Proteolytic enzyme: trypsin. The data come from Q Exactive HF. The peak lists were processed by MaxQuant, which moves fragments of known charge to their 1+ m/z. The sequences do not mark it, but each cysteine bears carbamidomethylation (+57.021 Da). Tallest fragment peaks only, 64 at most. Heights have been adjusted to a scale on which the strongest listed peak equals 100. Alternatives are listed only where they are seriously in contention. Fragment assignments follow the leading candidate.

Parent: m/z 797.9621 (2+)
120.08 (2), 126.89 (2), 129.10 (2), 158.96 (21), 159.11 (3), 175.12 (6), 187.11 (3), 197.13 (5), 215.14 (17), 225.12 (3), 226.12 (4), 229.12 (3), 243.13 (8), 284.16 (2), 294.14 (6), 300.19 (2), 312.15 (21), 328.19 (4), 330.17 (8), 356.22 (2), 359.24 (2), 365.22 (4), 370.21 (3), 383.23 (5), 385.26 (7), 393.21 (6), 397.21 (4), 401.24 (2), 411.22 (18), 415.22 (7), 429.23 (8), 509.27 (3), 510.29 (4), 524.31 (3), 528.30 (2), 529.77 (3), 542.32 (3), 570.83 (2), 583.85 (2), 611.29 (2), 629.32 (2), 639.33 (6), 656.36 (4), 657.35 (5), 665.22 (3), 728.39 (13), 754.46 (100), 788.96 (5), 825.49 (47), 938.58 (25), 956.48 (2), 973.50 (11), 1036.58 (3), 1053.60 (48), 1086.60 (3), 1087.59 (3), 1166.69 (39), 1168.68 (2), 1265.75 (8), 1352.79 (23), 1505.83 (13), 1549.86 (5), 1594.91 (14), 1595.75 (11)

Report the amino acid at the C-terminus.
That is arginine (R).

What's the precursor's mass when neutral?
Subtract 1.00728 from the m/z and multiply the result by 2: 1593.910 Da.

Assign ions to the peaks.
175.12 → y_1 +R
385.26 → y_3 +PI
754.46 → y_7
825.49 → y_8 +A
938.58 → y_9 +L
1053.60 → y_10 +D
1166.69 → y_11 +L
583.85 → y_11++
1265.75 → y_12 +V
1352.79 → y_13 +S
243.13 → b_2 +EI
330.17 → b_3 +S
429.23 → b_4 +V
542.32 → b_5 +L
657.35 → b_6 +D
1036.58 → y_10-NH3
225.12 → b_2-H2O
312.15 → b_3-H2O
411.22 → b_4-H2O
524.31 → b_5-H2O
639.33 → b_6-H2O
215.14 → a_2
401.24 → a_4
788.96 → p-H2O++
1594.91 → p
159.11 → internal SV-CO
187.11 → internal SV
226.12 → internal APG
229.12 → internal LD
300.19 → internal ISV
328.19 → internal VLD
370.21 → internal PGSK
397.21 → internal DLAP
415.22 → internal SVLD

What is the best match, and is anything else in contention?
{"EISVLDLAPGSKPIR": 0.99}

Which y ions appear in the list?
y1, y3, y7, y8, y9, y10, y11, y12 and y13.

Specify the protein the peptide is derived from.
50S ribosomal protein L4p (rpl4p, A0A060HNB3), residues 232 to 246.

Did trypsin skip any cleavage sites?
None present.

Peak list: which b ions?
b2, b3, b4, b5 and b6.